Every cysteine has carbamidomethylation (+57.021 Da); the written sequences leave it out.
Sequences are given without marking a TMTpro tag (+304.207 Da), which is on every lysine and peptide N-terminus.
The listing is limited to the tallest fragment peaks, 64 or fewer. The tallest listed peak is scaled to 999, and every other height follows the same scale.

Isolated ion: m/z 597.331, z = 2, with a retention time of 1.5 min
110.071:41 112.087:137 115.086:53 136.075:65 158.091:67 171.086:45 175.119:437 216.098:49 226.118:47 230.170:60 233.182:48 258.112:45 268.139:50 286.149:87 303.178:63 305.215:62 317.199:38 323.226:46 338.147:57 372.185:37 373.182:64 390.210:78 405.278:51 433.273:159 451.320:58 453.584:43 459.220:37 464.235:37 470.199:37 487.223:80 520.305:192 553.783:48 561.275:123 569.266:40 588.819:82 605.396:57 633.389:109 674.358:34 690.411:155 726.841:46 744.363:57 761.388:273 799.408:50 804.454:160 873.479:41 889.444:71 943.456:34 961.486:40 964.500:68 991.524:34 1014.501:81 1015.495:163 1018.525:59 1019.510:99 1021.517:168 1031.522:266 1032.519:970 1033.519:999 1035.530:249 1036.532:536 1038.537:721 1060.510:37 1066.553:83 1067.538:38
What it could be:
  QSLGNSQR, confident, 99%
Mods: only the fixed ones
Cleavages seen: 7 of 7
From protein: Protein FAM91A1 (FAM91A1, Q658Y4)
Protein's organism: Homo sapiens
Observed mass: 1192.647 Da
Order not shown by the fragments: none
Matched peaks:
110.071 41 n/a
112.087 137 Imm-R-NH3
115.086 53 n/a
136.075 65 n/a
158.091 67 y1-NH3
171.086 45 n/a
175.119 437 y1
216.098 49 n/a
226.118 47 n/a
230.170 60 n/a
233.182 48 n/a
258.112 45 n/a
268.139 50 n/a
286.149 87 y2-NH3
303.178 63 y2
305.215 62 whole tag
317.199 38 n/a
323.226 46 n/a
338.147 57 n/a
372.185 37 int(SLGN)
373.182 64 y3-NH3
390.210 78 y3
405.278 51 a1
433.273 159 b1
451.320 58 n/a
453.584 43 n/a
459.220 37 n/a
464.235 37 n/a
470.199 37 n/a
487.223 80 y4-NH3
520.305 192 b2
553.783 48 n/a
561.275 123 y5
569.266 40 n/a
588.819 82 parent-NH3++
605.396 57 a3
633.389 109 b3
674.358 34 y6
690.411 155 b4
726.841 46 n/a
744.363 57 y7-NH3
761.388 273 y7
799.408 50 n/a
804.454 160 b5
873.479 41 b6-H2O
889.444 71 n/a
943.456 34 n/a
961.486 40 n/a
964.500 68 n/a
991.524 34 n/a
1014.501 81 n/a
1015.495 163 n/a
1018.525 59 n/a
1019.510 99 n/a
1021.517 168 n/a
1031.522 266 n/a
1032.519 970 n/a
1033.519 999 n/a
1035.530 249 n/a
1036.532 536 n/a
1038.537 721 n/a
1060.510 37 n/a
1066.553 83 n/a
1067.538 38 n/a

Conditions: The analysed material came from Homo sapiens. Conditions of this sample: run type: fraction series; material: spinal cord tissue; extract: high-pH reversed-phase peptide fraction; fraction: 62. The proteins were cleaved with trypsin. Instrument: Orbitrap Astral, HCD.